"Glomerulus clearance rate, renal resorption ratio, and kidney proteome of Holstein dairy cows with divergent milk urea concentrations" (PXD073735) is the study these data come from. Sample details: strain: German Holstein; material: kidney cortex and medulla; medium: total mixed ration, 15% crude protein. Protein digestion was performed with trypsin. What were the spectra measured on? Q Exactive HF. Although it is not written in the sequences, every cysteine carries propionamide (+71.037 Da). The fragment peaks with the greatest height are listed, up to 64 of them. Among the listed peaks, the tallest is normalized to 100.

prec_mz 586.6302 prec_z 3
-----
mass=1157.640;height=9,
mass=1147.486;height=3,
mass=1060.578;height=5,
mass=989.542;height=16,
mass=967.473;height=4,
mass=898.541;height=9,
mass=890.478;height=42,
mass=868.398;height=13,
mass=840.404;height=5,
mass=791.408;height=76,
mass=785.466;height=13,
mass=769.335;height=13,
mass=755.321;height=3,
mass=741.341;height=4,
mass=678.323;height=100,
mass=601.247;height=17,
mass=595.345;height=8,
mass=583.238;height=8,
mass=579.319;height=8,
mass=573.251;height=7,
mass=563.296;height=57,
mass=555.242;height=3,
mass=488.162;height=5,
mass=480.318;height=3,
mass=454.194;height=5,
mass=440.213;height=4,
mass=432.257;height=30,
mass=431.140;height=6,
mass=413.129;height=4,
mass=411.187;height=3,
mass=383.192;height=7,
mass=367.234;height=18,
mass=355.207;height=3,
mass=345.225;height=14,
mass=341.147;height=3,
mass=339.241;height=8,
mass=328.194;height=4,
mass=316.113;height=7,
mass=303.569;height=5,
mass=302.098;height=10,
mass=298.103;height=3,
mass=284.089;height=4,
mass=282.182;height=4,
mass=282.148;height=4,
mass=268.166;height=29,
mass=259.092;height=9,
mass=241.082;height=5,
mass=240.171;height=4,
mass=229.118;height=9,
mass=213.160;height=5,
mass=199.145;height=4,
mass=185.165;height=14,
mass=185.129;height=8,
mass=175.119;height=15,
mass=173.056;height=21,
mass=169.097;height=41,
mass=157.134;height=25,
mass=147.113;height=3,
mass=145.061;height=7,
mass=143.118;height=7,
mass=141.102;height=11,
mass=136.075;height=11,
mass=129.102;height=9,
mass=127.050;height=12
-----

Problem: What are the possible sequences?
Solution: GDEEGIPAVVIDMSGLR
Posterior probability: 0.99

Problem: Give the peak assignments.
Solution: 678.323 -> y6, 791.408 -> y7, 563.296 -> y5, 890.478 -> y8, 169.097 -> internal PA, 432.257 -> y4, 268.166 -> internal GIP, 173.056 -> b2, 367.234 -> internal PAVV, 601.247 -> b6, 989.542 -> y9, 175.119 -> y1, 185.165 -> internal VI-28, 345.225 -> y3, 769.335 -> b8, 868.398 -> b9, 141.102 -> internal PA-28, 302.098 -> b3, 1157.640 -> y11, 229.118 -> internal ID, 259.092 -> internal EE, 579.319 -> y11^2, 595.345 -> internal PAVVID, 583.238 -> b6-18, 145.061 -> a2, 316.113 -> internal EEG, 573.251 -> a6, 431.140 -> b4, 488.162 -> b5, 213.160 -> internal VI, 1060.578 -> y10, 241.082 -> internal EE-18, 840.404 -> a9, 967.473 -> b10, 328.194 -> y3-17, 199.145 -> internal VV, 741.341 -> a8, 413.129 -> b4-18, 284.089 -> b3-18, 282.182 -> internal IPA, 298.103 -> internal EEG-18, 480.318 -> internal PAVVI

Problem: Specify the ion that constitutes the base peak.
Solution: m/z 678.323 = y6; the last 6 residues (DMSGLR), charge 1+.

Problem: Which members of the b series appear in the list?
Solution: b2, b3, b4, b5, b6, b8, b9 and b10.

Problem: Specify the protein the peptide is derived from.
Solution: Lymphocyte cytosolic protein 1 (LCP1, A0A3Q1LSN0), residues 319 to 335.

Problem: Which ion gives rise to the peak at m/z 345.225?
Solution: The peak at m/z 345.225 belongs to y3, i.e. the last 3 residues (GLR), charge 1+.